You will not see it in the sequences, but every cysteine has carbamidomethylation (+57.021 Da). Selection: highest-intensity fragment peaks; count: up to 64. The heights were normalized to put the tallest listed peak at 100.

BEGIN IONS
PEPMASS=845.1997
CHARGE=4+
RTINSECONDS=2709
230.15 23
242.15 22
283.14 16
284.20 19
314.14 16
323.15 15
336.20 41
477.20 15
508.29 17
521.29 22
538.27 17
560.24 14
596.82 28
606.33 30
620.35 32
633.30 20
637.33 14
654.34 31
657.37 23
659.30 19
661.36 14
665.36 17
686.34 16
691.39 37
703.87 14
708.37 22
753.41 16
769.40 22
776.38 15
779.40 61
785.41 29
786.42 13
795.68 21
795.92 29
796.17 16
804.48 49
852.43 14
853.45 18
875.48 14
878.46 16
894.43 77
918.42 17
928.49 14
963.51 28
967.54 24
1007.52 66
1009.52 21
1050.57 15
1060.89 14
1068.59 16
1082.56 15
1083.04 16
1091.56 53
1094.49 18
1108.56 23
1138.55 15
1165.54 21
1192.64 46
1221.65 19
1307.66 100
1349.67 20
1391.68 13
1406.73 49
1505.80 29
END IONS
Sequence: VVHGQVALYTKPSEYTVVVN[Deamidated]GKLDAAEVYAR [almost certain, 99%]
Molecular formula: C153H241N39O47 | Error: +0.9 ppm | Bond coverage: 19 of 30 | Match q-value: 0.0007 | Neutral mass: 3376.770 Da | Stretches of unproven order: V1-H3, G4-Q5, P12-Y15, T16-V17, G21-K22, V28-R31
Identified fragments: 230.15 -> int. TK, 284.20 -> int. VAL, 314.14 -> int. PSE, 323.15 -> int. HGQ, 336.20 -> b3, 477.20 -> int. PSEY, 508.29 -> y4, 521.29 -> b5, 596.82 -> y11^2, 620.35 -> b6, 637.33 -> y5, 654.34 -> y12^2, 691.39 -> b7, 703.87 -> y13^2, 708.37 -> y6, 753.41 -> y14^2, 779.40 -> y7, 804.48 -> b8, 853.45 -> y16^2, 878.46 -> b16-H2O^2, 894.43 -> y8, 928.49 -> b17-NH3^2, 967.54 -> b9, 1007.52 -> y9, 1050.57 -> b10-H2O, 1068.59 -> b10, 1082.56 -> y20-H2O^2, 1083.04 -> y20-NH3^2, 1091.56 -> y20^2, 1192.64 -> y11, 1307.66 -> y12, 1406.73 -> y13, 1505.80 -> y14

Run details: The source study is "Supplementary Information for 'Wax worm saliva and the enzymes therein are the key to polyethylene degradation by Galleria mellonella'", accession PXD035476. The sample material stems from Galleria mellonella. Sample details: material: saliva; time: larva; medium: beeswax. Digest: trypsin. Spectra from Q Exactive HF.